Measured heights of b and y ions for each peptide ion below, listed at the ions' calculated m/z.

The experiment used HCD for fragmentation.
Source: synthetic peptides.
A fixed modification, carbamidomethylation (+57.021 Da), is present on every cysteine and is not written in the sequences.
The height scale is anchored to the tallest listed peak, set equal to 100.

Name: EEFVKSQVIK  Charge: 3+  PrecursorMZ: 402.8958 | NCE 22
147.1128  10 <y1>,
259.0925  4 <b2>,
260.1969  6 <y2>,
287.6816  3 <y5^2>,
351.7291  71 <y6^2>,
359.2653  9 <y3>,
401.2633  48 <y7^2>,
474.7975  100 <y8^2>,
487.3239  2 <y4>,
539.3188  5 <y9^2>,
574.3559  16 <y5>,
702.4509  13 <y6>,
801.5193  1 <y7>

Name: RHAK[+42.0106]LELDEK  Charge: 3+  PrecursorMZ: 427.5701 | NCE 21
147.1128  11 <y1>,
147.5873  2 <b2^2>,
183.1059  6 <b3^2>,
268.1586  59 <b4^2>,
276.1554  58 <y2>,
294.1673  18 <b2>,
324.7007  22 <b5^2>,
365.2044  7 <b3>,
373.7002  3 <y6^2>,
389.2219  53 <b6^2>,
391.1823  6 <y3>,
445.7640  11 <b7^2>,
458.7529  3 <y7^2>,
494.2715  14 <y8^2>,
503.2774  100 <b8^2>,
504.2664  21 <y4>,
535.3099  29 <b4>,
567.7988  6 <b9^2>,
633.3090  27 <y5>,
648.3940  16 <b5>,
746.3931  32 <y6>,
777.4366  12 <b6>,
890.5207  2 <b7>,
916.4986  6 <y7>

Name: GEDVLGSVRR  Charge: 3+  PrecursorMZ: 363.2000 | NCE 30
175.1190  20 <y1>,
187.0713  22 <b2>,
259.1639  1 <y4^2>,
287.6746  28 <y5^2>,
302.0983  8 <b3>,
331.2201  1 <y2>,
344.2166  62 <y6^2>,
393.7509  54 <y7^2>,
430.2885  2 <y3>,
451.2643  100 <y8^2>,
515.7856  2 <y9^2>,
517.3205  2 <y4>,
574.3420  15 <y5>,
687.4260  8 <y6>

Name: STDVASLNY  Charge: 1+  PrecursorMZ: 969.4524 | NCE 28
182.0812  16 <y1>,
296.1241  65 <y2>,
304.1139  60 <b3>,
403.1823  54 <b4>,
474.2195  81 <b5>,
561.2515  44 <b6>,
567.2773  34 <y5>,
674.3356  25 <b7>,
788.3785  100 <b8>

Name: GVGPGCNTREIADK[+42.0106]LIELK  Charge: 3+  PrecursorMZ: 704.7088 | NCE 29
147.1128  15 <y1>,
157.0972  27 <b2>,
214.1186  12 <b3>,
260.1969  26 <y2>,
389.2395  12 <y3>,
393.2602  1 <y6^2>,
486.2922  1 <y8^2>,
502.3235  11 <y4>,
571.2746  1 <b11^2>,
615.4076  10 <y5>,
685.4061  1 <y11^2>,
735.9299  6 <y12^2>,
749.3594  2 <b14^2>,
785.5131  12 <y6>,
792.9514  16 <y13^2>,
872.9667  16 <y14^2>,
900.5400  12 <y7>,
901.4775  59 <y15^2>,
950.0038  35 <y16^2>,
971.5771  19 <y8>,
978.5146  100 <y17^2>,
1084.6613  4 <y9>,
1213.7039  2 <y10>

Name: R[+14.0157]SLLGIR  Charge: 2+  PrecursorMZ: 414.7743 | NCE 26
175.1190  100 <y1>,
258.1561  2 <b2>,
271.1765  12 <b5^2>,
345.2245  6 <y3>,
371.2401  8 <b3>,
458.3085  11 <y4>,
484.3242  24 <b4>,
541.3456  73 <b5>,
571.3926  16 <y5>,
654.4297  82 <b6>,
658.4246  53 <y6>

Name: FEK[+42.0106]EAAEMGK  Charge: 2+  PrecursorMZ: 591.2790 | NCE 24
147.1128  4 <y1>,
204.1343  19 <y2>,
277.1183  39 <b2>,
335.1747  17 <y3>,
447.2238  35 <b3>,
453.2235  58 <y8^2>,
464.2173  9 <y4>,
517.7448  15 <y9^2>,
535.2545  19 <y5>,
576.2664  12 <b4>,
606.2916  41 <y6>,
647.3035  3 <b5>,
718.3406  8 <b6>,
735.3342  67 <y7>,
847.3832  4 <b7>,
905.4397  100 <y8>,
1034.4823  14 <y9>

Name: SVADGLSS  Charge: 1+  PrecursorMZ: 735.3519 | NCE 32
187.1077  100 <b2>,
193.0819  57 <y2>,
258.1448  85 <b3>,
373.1718  51 <b4>,
430.1932  50 <b5>,
543.2773  27 <b6>,
630.3093  18 <b7>

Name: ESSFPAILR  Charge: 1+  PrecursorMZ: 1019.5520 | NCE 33
175.1190  100 <y1>,
288.2030  18 <y2>,
304.1139  13 <b3>,
401.2871  11 <y3>,
451.1823  10 <b4>,
548.2351  9 <b5>,
569.3770  34 <y5>,
619.2722  27 <b6>,
716.4454  18 <y6>,
732.3563  15 <b7>,
890.5094  85 <y8>